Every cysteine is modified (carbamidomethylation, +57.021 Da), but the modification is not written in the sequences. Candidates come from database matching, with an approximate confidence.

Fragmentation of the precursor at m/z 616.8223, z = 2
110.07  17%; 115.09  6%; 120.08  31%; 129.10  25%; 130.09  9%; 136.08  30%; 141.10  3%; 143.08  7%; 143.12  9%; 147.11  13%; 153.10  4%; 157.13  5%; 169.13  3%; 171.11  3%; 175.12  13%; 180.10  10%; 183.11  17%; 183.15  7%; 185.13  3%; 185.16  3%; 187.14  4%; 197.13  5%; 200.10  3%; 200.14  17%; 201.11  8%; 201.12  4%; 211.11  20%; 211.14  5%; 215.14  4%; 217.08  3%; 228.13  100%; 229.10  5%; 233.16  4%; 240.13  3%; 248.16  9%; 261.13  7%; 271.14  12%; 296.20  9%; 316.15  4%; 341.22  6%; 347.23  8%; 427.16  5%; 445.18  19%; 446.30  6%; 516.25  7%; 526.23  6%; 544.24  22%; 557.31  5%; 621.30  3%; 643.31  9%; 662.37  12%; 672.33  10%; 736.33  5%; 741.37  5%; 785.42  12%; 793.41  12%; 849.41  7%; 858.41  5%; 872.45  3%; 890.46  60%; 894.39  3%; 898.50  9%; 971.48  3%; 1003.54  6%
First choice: AAQLLDELM(ox)GR
How sure: favoured
Precursor neutral mass: 1231.630 Da
Assignments:
- 115.09: a2
- 143.08: b2
- 175.12: y1
- 271.14: b3
- 557.31: y5-CH4SO
- 621.30: y5
- 672.33: y6-CH4SO
- 736.33: y6
- 785.42: y7-CH4SO
- 849.41: y7
- 898.50: y8-CH4SO

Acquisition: Species listed for the study: Spodoptera frugiperda and Trichoplusia ni. The sample: strain: Sf21; material: cells; extract: tryptic peptides, high pH reversed-phase prefractionated; method: MaxQuant Andromeda peak list, HCD FTMS. The digestion used trypsin. Fragment m/z values are singly charged equivalents where a charge could be assigned, and as recorded otherwise.